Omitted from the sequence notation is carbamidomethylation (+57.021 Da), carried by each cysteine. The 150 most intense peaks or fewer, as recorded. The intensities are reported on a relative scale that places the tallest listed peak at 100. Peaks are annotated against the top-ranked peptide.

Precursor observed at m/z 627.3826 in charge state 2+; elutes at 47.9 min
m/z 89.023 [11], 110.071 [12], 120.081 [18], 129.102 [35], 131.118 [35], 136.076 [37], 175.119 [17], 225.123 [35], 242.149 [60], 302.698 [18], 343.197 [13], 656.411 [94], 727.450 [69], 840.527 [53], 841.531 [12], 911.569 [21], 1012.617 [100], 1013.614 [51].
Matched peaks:
175.12 → y1
225.12 → b2-NH3
242.15 → b2
343.20 → b3
656.41 → y6
727.45 → y7
840.53 → y8
841.53 → y8+i
911.57 → y9
1012.62 → y10
1013.61 → y10+i
Peptide: LQTALAPLGITR (confidence 0.99)
PTMs: none
Chemical formula: C56H100N16O16
Error: +0.3 ppm
Matched intensity: 76%
Cleavages seen: 6 of 11
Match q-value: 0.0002
Neutral mass: 1252.751 Da

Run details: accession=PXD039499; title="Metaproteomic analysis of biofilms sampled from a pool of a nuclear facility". Biofilms were scraped from the walls of a nuclear facility storage pool at four locations. Each sample was analysed once by metaproteomics to identify taxa and compare the functions of the two main genera. Conditions of this sample: organism: biofilm bacterial community (Sphingomonas, Caulobacter, Acidovorax); material: biofilm scraped from pool wall; setting: storage pool for radioactive materials in a nuclear facility. Digestion protease: trypsin. Note that the instrument was Q Exactive HF.